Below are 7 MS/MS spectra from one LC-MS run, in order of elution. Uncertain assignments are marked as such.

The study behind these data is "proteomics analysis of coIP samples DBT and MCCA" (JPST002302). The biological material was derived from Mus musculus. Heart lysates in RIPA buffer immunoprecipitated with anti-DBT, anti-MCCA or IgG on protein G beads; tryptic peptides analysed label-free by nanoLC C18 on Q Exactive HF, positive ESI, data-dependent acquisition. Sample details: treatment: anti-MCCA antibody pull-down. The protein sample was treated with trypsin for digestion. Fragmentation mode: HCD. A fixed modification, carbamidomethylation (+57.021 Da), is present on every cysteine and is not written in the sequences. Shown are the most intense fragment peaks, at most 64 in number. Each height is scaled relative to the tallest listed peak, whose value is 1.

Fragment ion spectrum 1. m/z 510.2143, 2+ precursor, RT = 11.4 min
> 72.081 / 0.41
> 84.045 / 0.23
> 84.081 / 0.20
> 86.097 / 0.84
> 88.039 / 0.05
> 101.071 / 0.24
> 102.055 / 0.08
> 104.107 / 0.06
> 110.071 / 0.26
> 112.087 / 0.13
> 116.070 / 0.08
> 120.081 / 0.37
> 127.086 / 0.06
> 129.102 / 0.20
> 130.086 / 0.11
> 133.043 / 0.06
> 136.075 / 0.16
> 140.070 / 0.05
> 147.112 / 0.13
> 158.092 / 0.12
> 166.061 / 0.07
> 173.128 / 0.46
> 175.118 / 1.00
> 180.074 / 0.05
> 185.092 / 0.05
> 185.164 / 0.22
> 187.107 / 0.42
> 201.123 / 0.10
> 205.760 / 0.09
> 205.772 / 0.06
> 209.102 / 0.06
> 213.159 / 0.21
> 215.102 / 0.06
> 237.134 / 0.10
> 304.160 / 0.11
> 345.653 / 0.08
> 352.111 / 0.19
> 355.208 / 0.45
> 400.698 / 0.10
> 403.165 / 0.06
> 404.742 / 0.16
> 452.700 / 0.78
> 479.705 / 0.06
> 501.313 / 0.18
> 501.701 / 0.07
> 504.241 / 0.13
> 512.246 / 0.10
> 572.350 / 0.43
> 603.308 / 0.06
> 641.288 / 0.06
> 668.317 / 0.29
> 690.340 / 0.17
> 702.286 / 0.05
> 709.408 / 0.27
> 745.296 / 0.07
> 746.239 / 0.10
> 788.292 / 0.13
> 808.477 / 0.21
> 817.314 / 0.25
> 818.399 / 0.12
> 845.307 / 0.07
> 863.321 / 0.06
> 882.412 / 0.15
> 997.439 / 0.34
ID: no confident match

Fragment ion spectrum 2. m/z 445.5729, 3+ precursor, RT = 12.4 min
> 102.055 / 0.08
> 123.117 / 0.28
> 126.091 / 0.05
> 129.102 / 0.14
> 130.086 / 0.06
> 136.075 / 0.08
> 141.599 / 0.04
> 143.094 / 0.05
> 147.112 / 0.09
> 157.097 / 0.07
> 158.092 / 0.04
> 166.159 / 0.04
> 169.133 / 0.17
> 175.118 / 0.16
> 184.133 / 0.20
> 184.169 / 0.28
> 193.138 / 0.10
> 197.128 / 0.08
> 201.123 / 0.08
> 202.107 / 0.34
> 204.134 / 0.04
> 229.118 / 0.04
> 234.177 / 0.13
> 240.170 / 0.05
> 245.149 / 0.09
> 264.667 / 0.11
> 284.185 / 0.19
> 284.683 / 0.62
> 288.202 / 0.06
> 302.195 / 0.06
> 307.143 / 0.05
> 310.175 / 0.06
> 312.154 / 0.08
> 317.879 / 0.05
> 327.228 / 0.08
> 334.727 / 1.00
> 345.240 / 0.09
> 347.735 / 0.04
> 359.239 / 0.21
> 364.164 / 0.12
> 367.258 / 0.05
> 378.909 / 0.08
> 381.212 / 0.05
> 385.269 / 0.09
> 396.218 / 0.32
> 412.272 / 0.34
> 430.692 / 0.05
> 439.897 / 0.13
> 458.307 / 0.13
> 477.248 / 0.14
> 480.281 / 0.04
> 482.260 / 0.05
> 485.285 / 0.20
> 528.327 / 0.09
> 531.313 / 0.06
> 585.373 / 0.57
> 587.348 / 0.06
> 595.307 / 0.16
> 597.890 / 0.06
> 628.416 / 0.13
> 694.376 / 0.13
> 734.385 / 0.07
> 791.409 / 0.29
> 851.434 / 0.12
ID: no confident match

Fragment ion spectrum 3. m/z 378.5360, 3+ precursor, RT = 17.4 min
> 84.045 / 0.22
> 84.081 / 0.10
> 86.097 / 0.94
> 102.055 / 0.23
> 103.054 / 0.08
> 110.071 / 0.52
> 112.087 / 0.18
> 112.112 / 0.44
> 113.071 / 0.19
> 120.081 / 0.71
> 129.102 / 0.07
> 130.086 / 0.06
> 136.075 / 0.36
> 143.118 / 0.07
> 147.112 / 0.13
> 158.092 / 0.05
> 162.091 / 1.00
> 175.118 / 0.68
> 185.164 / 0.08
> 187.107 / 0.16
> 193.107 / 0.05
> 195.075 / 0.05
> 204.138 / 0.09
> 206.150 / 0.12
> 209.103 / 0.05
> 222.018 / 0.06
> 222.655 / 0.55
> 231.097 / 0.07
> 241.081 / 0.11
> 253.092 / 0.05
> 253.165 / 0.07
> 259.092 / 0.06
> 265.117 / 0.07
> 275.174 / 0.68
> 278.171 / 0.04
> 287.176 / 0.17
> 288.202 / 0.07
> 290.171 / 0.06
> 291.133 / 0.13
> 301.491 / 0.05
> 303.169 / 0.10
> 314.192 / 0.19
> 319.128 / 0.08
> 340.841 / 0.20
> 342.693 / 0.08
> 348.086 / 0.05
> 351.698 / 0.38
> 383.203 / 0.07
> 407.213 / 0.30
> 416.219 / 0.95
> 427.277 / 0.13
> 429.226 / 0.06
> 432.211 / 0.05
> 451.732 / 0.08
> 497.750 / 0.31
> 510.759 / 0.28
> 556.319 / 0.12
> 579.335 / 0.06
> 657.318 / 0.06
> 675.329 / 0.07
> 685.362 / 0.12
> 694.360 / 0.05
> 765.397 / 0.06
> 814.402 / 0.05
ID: [Delta:H(2)C(2)]-EYEIERLR, 70% / [Delta:H(2)C(2)]-EYIEERLR, 15% / anything else, 15%
Fragment assignments (best match):
y(1): 175.12
y(2): 288.20
y(3)^2+: 222.66
y(4)^2+: 287.18
b(2): 319.13
y(1)-NH3: 158.09
y(3)-NH3: 427.28
y(4)-NH3: 556.32
y(4)-H2O^2+: 278.17
a(2): 291.13
E-H2O immonium: 84.05
L/I immonium: 86.10
E immonium: 102.06
R-NH3 immonium: 112.09
Y immonium: 136.08

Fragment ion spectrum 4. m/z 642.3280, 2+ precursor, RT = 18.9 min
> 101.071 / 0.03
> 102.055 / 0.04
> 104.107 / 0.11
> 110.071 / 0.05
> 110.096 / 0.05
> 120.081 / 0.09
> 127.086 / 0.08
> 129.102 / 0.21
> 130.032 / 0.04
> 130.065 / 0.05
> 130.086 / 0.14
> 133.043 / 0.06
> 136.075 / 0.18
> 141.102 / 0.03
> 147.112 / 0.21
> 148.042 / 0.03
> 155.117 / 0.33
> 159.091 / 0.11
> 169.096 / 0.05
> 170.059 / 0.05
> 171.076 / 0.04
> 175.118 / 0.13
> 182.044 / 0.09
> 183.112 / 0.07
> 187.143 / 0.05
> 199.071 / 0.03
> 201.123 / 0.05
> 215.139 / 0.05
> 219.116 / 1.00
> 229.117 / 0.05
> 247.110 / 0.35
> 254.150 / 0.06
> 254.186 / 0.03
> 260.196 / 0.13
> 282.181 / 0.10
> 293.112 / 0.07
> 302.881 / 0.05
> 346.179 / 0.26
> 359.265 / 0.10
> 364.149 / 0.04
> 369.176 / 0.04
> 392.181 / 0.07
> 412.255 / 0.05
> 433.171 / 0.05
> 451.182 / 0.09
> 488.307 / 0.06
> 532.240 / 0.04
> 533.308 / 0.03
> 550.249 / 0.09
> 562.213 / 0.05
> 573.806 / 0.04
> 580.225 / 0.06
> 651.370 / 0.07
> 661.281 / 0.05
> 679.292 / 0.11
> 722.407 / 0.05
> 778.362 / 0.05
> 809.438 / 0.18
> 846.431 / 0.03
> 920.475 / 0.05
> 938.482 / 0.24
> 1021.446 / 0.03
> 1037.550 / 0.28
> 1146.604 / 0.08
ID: no reliable match

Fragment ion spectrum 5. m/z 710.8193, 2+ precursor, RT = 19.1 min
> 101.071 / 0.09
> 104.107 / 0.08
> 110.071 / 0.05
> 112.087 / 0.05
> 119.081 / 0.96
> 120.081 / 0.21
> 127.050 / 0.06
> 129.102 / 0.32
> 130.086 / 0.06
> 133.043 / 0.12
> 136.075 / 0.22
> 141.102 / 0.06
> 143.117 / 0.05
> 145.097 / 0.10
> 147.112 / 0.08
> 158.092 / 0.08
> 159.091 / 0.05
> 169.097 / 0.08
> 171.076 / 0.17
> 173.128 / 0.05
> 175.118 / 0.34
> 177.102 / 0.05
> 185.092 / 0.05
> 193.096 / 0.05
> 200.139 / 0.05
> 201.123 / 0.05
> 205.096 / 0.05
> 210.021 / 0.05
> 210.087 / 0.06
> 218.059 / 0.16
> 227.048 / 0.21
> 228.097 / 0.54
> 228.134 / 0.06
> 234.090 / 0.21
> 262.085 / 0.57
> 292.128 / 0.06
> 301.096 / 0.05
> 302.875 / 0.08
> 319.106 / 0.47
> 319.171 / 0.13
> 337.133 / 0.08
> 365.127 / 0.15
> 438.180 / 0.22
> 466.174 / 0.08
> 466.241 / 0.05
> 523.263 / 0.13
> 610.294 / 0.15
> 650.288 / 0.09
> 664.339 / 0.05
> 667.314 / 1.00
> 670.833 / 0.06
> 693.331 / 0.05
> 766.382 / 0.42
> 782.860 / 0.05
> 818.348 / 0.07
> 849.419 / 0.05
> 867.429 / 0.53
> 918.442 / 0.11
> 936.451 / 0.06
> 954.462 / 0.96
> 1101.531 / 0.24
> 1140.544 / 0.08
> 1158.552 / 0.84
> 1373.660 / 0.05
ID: GGM[Oxidation]GLGGPEWAESR at M+1, 40% / anything else, 60%
Fragment assignments:
y(1): 175.12
y(10): 1101.53
y(11): 1158.55
b(3): 262.09
b(4): 319.11
y(1)-NH3: 158.09
y(11)-H2O: 1140.54
b(4)-H2O: 301.10
a(3): 234.09
internal-GLG: 228.13
R-NH3 immonium: 112.09
W immonium: 159.09

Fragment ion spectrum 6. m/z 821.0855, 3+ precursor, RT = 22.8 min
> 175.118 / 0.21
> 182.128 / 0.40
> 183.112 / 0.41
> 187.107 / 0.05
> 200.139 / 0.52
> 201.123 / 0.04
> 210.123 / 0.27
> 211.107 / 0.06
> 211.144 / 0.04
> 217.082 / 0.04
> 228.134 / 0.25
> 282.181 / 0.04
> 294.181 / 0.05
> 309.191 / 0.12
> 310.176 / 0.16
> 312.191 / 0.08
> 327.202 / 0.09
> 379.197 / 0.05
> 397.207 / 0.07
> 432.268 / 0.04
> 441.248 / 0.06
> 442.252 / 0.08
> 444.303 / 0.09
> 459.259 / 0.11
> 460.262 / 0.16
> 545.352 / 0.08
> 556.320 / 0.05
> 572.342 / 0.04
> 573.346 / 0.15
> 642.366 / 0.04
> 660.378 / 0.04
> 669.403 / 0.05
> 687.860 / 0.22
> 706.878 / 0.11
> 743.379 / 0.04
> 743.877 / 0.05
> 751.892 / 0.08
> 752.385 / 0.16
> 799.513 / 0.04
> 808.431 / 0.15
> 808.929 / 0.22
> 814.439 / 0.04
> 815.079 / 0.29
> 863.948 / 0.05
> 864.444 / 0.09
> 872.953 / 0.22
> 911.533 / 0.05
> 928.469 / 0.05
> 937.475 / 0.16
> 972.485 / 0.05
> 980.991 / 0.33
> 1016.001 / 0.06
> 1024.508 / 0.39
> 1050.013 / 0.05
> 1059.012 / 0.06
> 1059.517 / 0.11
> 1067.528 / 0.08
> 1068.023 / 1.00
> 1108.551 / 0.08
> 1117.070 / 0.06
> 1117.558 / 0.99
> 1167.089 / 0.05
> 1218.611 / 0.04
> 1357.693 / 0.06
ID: QVVSSSEQ[Deamidated]LQSCQAEIIELRR, 60% / QVVSSSEQLQ[Deamidated]SCQAEIIELRR, 35%
Fragment assignments (best match):
y(1): 175.12
y(3): 444.30
y(4): 573.35
y(6): 799.51
y(11)^2+: 687.86
y(12)^2+: 751.89
y(13)^2+: 808.43
y(14)^2+: 872.95
y(15)^2+: 937.48
y(16)^2+: 980.99
y(17)^2+: 1024.51
y(18)^2+: 1068.02
y(19)^2+: 1117.56
y(20)^2+: 1167.09
b(2): 228.13
b(3): 327.20
y(4)-NH3: 556.32
y(5)-NH3: 669.40
y(7)-NH3: 911.53
y(11)-NH3: 1357.69
y(12)-NH3^2+: 743.38
y(14)-H2O^2+: 863.95
y(14)-NH3^2+: 864.44
y(15)-H2O^2+: 928.47
y(16)-NH3^2+: 972.49
y(17)-NH3^2+: 1016.00
y(18)-H2O^2+: 1059.01
y(18)-NH3^2+: 1059.52
y(19)-H2O^2+: 1108.55
b(2)-H2O: 210.12
b(2)-NH3: 211.11
b(3)-H2O: 309.19
b(3)-NH3: 310.18
b(4)-NH3: 397.21
a(2): 200.14
precursor-H2O^3+: 815.08
internal-VS: 187.11
internal-SE: 217.08
y(12)-NH3^2+ 13C: 743.88
y(13)^2+ 13C: 808.93

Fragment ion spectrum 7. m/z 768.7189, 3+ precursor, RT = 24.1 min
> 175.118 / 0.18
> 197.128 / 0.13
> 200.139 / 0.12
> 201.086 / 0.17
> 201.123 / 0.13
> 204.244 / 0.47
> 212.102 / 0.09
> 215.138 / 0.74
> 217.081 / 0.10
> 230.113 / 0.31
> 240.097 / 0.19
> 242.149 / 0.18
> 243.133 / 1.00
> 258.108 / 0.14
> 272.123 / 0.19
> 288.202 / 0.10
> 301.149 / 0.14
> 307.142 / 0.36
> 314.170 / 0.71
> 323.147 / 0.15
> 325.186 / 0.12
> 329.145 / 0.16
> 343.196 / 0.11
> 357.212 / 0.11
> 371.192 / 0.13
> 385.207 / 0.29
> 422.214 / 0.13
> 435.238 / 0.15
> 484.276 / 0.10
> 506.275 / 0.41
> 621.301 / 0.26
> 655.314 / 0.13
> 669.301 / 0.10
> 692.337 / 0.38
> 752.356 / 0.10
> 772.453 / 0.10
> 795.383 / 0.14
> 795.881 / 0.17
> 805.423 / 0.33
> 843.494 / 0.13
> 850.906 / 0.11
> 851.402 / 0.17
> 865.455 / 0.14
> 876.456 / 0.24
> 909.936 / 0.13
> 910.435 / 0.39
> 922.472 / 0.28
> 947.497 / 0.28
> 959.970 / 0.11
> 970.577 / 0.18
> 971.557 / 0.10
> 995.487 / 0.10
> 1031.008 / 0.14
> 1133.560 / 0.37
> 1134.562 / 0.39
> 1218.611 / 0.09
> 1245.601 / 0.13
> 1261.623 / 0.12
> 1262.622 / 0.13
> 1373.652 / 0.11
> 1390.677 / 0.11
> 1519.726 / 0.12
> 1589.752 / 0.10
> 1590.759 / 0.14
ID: LEGAIAQAEQQGEAALTDAKCK at M+2, 85% / anything else, 15%
Mods: only the fixed ones | Source protein: Keratin, type II cuticular Hb2 (Krt82, Q99M74) | Species: Mus musculus
Fragment assignments:
y(2): 307.14
y(3): 435.24
y(4): 506.28
y(5): 621.30
y(17)^2+: 909.94
b(2): 243.13
b(4): 371.19
b(5): 484.28
a(2): 215.14
a(4): 343.20
internal-EGA-H2O: 240.10
internal-GAI: 242.15
internal-EGA: 258.11
internal-EAA: 272.12
internal-QAE: 329.15
internal-AALT: 357.21
internal-EAAL: 385.21
y(17)^2+ 13C: 910.44